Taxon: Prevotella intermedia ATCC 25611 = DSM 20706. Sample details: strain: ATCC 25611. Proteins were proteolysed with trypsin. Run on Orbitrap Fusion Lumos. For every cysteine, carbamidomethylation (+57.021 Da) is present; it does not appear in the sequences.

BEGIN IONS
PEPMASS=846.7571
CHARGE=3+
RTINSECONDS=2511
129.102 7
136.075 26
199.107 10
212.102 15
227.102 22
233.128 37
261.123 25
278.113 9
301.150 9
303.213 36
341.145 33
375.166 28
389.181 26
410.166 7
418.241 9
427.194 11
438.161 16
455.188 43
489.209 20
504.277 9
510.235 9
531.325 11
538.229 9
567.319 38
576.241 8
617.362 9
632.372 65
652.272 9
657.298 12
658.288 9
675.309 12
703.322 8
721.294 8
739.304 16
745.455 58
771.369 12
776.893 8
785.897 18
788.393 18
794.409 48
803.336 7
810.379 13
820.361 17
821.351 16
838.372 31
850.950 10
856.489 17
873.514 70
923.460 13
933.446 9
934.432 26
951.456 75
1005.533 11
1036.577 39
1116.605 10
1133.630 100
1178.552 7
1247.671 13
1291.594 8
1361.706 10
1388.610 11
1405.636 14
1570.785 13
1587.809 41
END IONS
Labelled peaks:
y2	303.213
y3	418.241
y4	531.325
y5	632.372
y6	745.455
y7	873.514
y8	1036.577
y9	1133.630
y9++	567.319
y10	1247.671
y11	1361.706
y13	1587.809
y13++	794.409
y14++	850.950
b2	261.123
b3	375.166
b4	538.229
b5	652.272
b6	739.304
b7	838.372
b8	951.456
b11	1291.594
b12	1405.636
y1-H2O	129.102
y7-NH3	856.489
y9-NH3	1116.605
y13-NH3	1570.785
y13-NH3++	785.897
b6-H2O	721.294
b7-H2O	820.361
b7-NH3	821.351
b8-H2O	933.446
b8-NH3	934.432
b12-NH3	1388.610
a2	233.128
a4	510.235
a7	810.379
a8	923.460
int(PE-CO)	199.107
int(PN)	212.102
int(PE)	227.102
int(NY)	278.113
int(NSV)	301.150
int(PEN)	341.145
int(PYQ)	389.181
int(PENN)	455.188
int(PNYN)	489.209
int(PNYNS)	576.241
int(PNYNSV)	675.309
imm(Y)	136.075
Sequence: YPNYNSVIPENNPYQITIDRK
Reliability: strong
Other contenders: PYNYNSVIPENNPYQITIDRK (very weak)
Mods: none
Formula: C114H172N30O36
Calculated monoisotopic mass: 2537.2551 Da
Explained intensity: 89%
Bond coverage: 17 of 20
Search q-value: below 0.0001
Organism: Prevotella intermedia
Precursor neutral mass: 2537.249 Da
Order not fixed by the main ion series: Y1-P2, P9-E10, R20-K21